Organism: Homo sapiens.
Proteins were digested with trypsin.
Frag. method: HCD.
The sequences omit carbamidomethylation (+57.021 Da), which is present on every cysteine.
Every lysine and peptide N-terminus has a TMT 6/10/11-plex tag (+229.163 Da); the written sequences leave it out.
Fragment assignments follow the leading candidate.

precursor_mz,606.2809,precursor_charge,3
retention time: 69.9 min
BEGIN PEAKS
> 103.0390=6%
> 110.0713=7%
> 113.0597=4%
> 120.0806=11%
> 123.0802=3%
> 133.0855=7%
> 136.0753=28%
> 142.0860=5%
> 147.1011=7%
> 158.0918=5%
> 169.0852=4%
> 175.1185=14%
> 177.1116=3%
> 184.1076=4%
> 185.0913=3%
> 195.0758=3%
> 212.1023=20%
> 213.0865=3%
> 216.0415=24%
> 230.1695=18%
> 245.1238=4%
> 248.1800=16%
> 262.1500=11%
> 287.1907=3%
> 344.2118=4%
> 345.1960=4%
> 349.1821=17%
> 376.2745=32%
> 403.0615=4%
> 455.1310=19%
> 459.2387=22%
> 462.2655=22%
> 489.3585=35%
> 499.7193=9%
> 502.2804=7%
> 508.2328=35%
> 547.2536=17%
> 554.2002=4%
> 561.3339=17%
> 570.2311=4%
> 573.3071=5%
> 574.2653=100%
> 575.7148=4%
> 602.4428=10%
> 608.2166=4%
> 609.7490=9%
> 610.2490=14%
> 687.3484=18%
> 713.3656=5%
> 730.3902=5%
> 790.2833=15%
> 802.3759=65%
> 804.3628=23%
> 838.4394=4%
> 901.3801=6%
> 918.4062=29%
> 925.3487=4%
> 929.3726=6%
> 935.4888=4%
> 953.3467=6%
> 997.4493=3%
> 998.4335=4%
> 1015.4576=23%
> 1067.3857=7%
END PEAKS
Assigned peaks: y1 +R (175.1185); y2 +S (262.1500); y3 +S (349.1821); y4 +L (462.2655); y5 +V (561.3339); y6 +Y(ph) (804.3628); y7 +N (918.4062); y8 +P (1015.4576); y8++ (508.2328); b1 +G (287.1907); b2 +G (344.2118); b3 +D (459.2387); b4 +D (574.2653); b5 +L (687.3484); b6 +D (802.3759); y1-NH3 (158.0918); y2-NH3 (245.1238); y7-NH3 (901.3801); y8-H2O (997.4493); y8-NH3 (998.4335); y8-NH3++ (499.7193); int(PN-CO) (184.1076); int(DP-CO) (185.0913); int(PN) (212.1023); int(DP) (213.0865); int(PNY(ph)) (455.1310); int(PNY(ph)V) (554.2002); int(NY(ph)VL) (570.2311); immonium Y (136.0753); immonium Y(ph) (216.0415); intact tag (230.1695)
Plausible peptides: {"GGDDLDPNY(ph)VLSSR": "very strong, 99%"}
Intensity explained: 67%
Backbone bonds with an ion: 13 of 13
Precursor neutral mass: 1815.821 Da
Stretches of unproven order: none